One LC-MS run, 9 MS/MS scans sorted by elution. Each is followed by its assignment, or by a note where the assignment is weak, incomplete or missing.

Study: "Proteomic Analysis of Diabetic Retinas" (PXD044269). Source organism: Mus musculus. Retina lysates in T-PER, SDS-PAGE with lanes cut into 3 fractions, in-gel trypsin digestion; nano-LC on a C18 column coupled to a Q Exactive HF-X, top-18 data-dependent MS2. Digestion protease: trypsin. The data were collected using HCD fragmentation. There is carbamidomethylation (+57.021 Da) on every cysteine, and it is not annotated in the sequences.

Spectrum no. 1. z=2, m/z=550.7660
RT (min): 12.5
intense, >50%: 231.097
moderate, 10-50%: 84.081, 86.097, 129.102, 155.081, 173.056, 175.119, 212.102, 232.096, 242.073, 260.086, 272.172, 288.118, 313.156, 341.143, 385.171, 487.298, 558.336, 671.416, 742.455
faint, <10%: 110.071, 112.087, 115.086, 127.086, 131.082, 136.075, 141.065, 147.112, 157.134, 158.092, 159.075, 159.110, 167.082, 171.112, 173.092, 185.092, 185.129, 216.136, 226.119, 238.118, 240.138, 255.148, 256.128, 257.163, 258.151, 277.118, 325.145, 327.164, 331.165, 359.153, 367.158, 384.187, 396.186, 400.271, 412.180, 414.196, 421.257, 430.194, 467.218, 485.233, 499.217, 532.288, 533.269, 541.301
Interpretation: ASATTAVNPGPD
Est. probability: 0.99
Explained peaks: 231.097 -> y2, 385.171 -> y4, 288.118 -> y3, 212.102 -> b3-H2O, 313.156 -> b4-H2O, 159.075 -> b2, 367.158 -> y4-H2O, 414.196 -> b5-H2O, 131.082 -> a2, 499.217 -> y5, 485.233 -> b6-H2O, 331.165 -> b4, 141.065 -> b2-H2O

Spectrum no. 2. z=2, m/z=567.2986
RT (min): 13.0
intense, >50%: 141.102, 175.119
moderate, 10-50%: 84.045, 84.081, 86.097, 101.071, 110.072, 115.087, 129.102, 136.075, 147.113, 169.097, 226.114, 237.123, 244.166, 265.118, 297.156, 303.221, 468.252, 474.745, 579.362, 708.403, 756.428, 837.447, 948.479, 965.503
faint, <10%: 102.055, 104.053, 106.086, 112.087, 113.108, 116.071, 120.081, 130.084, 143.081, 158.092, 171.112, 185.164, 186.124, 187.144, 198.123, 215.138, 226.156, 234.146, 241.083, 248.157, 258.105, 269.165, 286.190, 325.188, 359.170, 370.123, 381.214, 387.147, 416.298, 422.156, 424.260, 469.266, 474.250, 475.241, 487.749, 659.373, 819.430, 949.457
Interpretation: [+26.0157]-AAQEEYIKR
Est. probability: 0.85
Competing matches: other (0.15)
Explained peaks: 141.102 -> a2, 175.119 -> y1, 169.097 -> b2, 101.071 -> immonium Q, 86.097 -> immonium L/I, 84.081 -> immonium K-NH3, 837.447 -> y6, 136.075 -> immonium Y, 708.403 -> y5, 579.362 -> y4, 297.156 -> b3, 84.045 -> immonium E-H2O, 965.503 -> y7, 474.745 -> y7-NH3^2, 948.479 -> y7-NH3, 286.190 -> y2-NH3, 102.055 -> immonium E, 416.298 -> y3, 158.092 -> y1-NH3, 474.250 -> y7-H2O^2, 269.165 -> a3, 112.087 -> immonium R-NH3, 422.156 -> int EEY, 819.430 -> y6-H2O

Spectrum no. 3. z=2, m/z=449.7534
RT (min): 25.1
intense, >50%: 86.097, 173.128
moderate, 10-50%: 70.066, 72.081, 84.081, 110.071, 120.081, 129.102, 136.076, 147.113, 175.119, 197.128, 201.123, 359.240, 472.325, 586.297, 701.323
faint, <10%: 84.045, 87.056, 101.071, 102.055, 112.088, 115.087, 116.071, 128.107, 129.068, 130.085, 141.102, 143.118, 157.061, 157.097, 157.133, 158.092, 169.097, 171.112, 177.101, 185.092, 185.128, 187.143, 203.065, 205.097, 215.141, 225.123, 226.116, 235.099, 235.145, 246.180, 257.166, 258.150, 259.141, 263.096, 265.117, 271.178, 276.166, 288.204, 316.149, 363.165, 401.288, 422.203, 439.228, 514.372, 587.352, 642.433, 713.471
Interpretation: [-18.0106]-ELSDIALR
Est. probability: 0.70
Competing matches: other (0.30)
Explained peaks: 86.097 -> immonium L/I, 175.119 -> y1, 359.240 -> y3, 197.128 -> a2, 472.325 -> y4, 158.092 -> y1-NH3, 84.045 -> a1, 288.204 -> y2, 225.123 -> b2, 102.055 -> immonium E, 271.178 -> y2-NH3, 112.088 -> immonium R-NH3, 316.149 -> int LSD, 587.352 -> y5

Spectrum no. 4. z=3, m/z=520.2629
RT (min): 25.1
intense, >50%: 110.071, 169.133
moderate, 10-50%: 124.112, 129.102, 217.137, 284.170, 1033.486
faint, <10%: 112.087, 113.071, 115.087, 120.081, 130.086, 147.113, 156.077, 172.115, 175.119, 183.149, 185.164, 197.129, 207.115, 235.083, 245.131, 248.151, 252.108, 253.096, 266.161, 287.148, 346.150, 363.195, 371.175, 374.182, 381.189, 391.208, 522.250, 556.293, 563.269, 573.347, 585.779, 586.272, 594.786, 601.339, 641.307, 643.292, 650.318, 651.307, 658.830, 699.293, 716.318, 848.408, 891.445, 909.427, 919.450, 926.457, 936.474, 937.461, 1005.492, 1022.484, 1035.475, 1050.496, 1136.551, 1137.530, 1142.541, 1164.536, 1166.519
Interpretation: not identified

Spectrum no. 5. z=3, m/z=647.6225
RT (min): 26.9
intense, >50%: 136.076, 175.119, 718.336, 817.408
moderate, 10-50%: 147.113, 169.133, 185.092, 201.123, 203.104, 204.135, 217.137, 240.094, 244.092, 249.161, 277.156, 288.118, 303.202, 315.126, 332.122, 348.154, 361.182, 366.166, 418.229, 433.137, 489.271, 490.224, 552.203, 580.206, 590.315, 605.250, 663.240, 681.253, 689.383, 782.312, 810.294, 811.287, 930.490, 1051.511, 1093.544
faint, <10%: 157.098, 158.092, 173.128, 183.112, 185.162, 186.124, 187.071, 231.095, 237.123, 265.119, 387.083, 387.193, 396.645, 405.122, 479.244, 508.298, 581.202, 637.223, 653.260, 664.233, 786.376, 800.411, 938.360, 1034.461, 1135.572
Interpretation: M[+15.9949]TD[-18.0106]SFTEQADQVTADVGK
Est. probability: 0.35
Competing matches: M[+15.9949]T[-18.0106]DSFTEQADQVTADVGK (0.20); M[+15.9949]TDSFT[-18.0106]EQADQVTADVGK (0.15); M[+15.9949]TDS[-18.0106]FTEQADQVTADVGK (0.15); other (0.15)
Explained peaks, taking the likeliest candidate: 663.240 -> b6-H2O, 590.315 -> y6, 204.135 -> y2, 810.294 -> b7, 580.206 -> b5, 185.092 -> b2-CH4SO, 681.253 -> b6, 303.202 -> y3, 288.118 -> int TAD, 433.137 -> b4, 332.122 -> int D[-18.0106]SF, 689.383 -> y7, 489.271 -> y5, 418.229 -> y4, 147.113 -> y1, 800.411 -> y8-NH3, 938.360 -> b8, 653.260 -> a6, 186.124 -> y2-H2O

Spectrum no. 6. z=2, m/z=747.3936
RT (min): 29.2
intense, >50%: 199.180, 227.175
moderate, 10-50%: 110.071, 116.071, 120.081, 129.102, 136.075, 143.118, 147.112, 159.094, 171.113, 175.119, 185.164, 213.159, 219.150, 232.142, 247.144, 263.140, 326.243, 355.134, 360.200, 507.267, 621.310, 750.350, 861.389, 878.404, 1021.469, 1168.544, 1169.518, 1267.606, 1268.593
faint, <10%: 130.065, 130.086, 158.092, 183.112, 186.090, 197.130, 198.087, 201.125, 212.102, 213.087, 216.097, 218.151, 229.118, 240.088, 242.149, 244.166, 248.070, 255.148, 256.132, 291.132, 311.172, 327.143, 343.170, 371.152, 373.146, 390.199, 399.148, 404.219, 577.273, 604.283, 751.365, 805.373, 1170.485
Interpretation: LIVFE[+14.0157]QENFQGR
Est. probability: 0.90
Explained peaks: 199.180 -> a2, 227.175 -> b2, 120.081 -> immonium F, 1168.544 -> y9, 1021.469 -> y8, 878.404 -> y7, 175.119 -> y1, 621.310 -> y5, 750.350 -> y6, 185.164 -> int IV-CO, 1267.606 -> y10, 219.150 -> int VF-CO, 232.142 -> y2, 263.140 -> int FE[+14.0157]-CO, 213.159 -> int IV, 326.243 -> b3, 861.389 -> y7-NH3, 360.200 -> y3, 507.267 -> y4, 247.144 -> int VF, 291.132 -> int FE[+14.0157], 158.092 -> y1-NH3, 343.170 -> y3-NH3, 604.283 -> y5-NH3

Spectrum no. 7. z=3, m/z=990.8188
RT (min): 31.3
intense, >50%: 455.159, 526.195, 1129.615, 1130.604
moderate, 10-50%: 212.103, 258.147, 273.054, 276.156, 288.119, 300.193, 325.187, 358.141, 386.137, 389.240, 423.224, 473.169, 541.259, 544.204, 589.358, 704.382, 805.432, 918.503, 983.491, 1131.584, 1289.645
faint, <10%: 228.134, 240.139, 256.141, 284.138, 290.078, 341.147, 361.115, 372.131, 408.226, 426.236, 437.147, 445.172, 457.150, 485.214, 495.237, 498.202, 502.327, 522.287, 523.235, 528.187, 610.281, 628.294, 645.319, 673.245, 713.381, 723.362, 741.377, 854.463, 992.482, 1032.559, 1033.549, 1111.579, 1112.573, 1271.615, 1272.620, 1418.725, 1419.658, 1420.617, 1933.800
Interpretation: SVLVQAGPWVGYEQANCKGEQFVFEK
Est. probability: 0.90
Explained peaks: 300.193 -> b3, 258.147 -> y2-H2O, 276.156 -> y2, 423.224 -> y3, 983.491 -> y8, 1112.573 -> y9 isotope, 1272.620 -> y10 isotope, 1111.579 -> y9, 1271.615 -> y10, 522.287 -> y4

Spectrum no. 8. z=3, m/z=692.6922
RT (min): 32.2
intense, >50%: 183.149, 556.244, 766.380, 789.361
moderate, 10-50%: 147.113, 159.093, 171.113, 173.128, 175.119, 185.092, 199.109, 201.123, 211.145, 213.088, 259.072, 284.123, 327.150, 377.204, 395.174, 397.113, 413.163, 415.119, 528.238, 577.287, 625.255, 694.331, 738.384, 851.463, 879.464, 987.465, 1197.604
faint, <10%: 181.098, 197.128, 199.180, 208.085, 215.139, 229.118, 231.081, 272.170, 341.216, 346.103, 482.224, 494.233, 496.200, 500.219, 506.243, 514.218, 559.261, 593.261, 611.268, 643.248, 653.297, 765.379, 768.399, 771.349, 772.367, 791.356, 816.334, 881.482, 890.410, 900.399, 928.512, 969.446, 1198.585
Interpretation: M[+15.9949]E[-18.0106]SPIPILPLPTPDAETEK
Est. probability: 0.75
Competing matches: M[+15.9949]ES[-18.0106]PIPILPLPTPDAETEK (0.10)
Explained peaks, taking the likeliest candidate: 556.244 -> b5, 766.380 -> b7, 183.149 -> int PI-CO, 789.361 -> y7, 879.464 -> b8, 987.465 -> y9, 738.384 -> a7, 211.145 -> int PI, 577.287 -> y5, 171.113 -> int PT-CO, 284.123 -> int PDA, 199.109 -> int PT, 377.204 -> y3, 213.088 -> int PD, 147.113 -> y1, 259.072 -> b2, 1197.604 -> y11, 185.092 -> int SP, 890.410 -> y8, 506.243 -> y4, 346.103 -> b3, 969.446 -> y9-H2O, 611.268 -> int PTPDAE, 771.349 -> y7-H2O, 482.224 -> int PTPDA, 231.081 -> a2, 494.233 -> y9^2, 181.098 -> int PT-H2O, 653.297 -> b6

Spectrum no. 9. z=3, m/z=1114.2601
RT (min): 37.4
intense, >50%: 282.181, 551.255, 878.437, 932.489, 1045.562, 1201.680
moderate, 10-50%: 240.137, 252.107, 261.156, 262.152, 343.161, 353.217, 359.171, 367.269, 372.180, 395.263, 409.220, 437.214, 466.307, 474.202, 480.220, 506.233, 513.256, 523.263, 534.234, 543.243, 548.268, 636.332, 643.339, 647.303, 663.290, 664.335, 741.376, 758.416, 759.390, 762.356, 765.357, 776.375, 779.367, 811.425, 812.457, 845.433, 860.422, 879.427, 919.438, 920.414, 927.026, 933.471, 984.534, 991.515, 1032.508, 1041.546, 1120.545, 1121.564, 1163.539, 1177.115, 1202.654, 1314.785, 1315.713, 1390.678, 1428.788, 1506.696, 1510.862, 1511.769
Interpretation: IAPALISSGISVVEQEKLDNLMLE[+14.0157]LDGTENK
Est. probability: 0.40
Competing matches: other (0.60)
Explained peaks: 282.181 -> b3, 548.268 -> y5, 1202.654 -> b23-H2O^2, 663.290 -> y6, 343.161 -> int LDN, 353.217 -> b4, 776.375 -> y7, 1032.508 -> y9, 919.438 -> y8, 395.263 -> int PALI, 466.307 -> b5, 261.156 -> y2, 1163.539 -> y10, 359.171 -> int NLM, 1390.678 -> y12, 474.202 -> int DNLM